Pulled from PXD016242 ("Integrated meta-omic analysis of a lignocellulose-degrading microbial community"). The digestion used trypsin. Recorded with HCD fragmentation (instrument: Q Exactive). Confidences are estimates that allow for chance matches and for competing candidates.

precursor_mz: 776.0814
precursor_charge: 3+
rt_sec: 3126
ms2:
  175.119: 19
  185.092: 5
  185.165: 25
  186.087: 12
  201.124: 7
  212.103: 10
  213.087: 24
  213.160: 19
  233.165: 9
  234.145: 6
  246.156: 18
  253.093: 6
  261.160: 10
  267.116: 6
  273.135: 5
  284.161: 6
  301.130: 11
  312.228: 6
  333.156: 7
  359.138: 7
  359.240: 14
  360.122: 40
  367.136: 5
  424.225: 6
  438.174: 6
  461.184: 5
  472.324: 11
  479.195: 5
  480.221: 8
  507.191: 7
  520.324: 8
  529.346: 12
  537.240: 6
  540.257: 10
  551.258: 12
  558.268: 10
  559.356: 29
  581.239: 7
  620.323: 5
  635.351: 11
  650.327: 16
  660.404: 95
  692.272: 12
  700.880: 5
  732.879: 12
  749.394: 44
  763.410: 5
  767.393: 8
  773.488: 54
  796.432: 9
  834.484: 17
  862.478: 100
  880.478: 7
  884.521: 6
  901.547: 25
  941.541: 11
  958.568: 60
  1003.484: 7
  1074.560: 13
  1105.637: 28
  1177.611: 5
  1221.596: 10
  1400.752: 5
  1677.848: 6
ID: VIVAHDNIPN(+0.98)M(+15.99)FGQITSLIAR
ID confidence: 0.98
Other candidates: none close
Mods: deamidation on N10 and oxidation on M11; Calculated mass: 2325.2151 Da; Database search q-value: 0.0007; Source protein: D-3-phosphoglycerate dehydrogenase (Cthe_3035, A3DJV2); Protein positions: 320-340; Organism: Acetivibrio thermocellus; Residues whose order the peaks leave open: V1-I2, A4-H5, P9-N10
Peaks accounted for: b8 at 862.48 | y6 at 660.40 | y9 at 958.57 | y7 at 773.49 | b7 at 749.39 | internal-PN(+0.98)M(+15.99) at 360.12 | y5 at 559.36 | y10 at 1105.64 | a2 at 185.17 | y8 at 901.55 | internal-PN(+0.98) at 213.09 | b2 at 213.16 | y1 at 175.12 | y2 at 246.16 | a8 at 834.48 | y3 at 359.24 | b10 at 1074.56 | internal-GQ at 186.09 | y13++ at 732.88 | internal-PN(+0.98)M(+15.99)FGQ at 692.27 | y9-NH3 at 941.54 | b6 at 635.35 | y4 at 472.32 | b11 at 1221.60 | b5 at 520.32 | internal-HDNI at 480.22 | internal-SL at 201.12 | internal-PN(+0.98)M(+15.99)F at 507.19 | internal-FGQ at 333.16 | y8-NH3 at 884.52 | b3 at 312.23 | internal-HD at 253.09 | internal-AHDN at 438.17 | internal-HDN at 367.14 | y13-CH4SO++ at 700.88 | internal-PN(+0.98)-CO at 185.09 | y13-CH4SO at 1400.75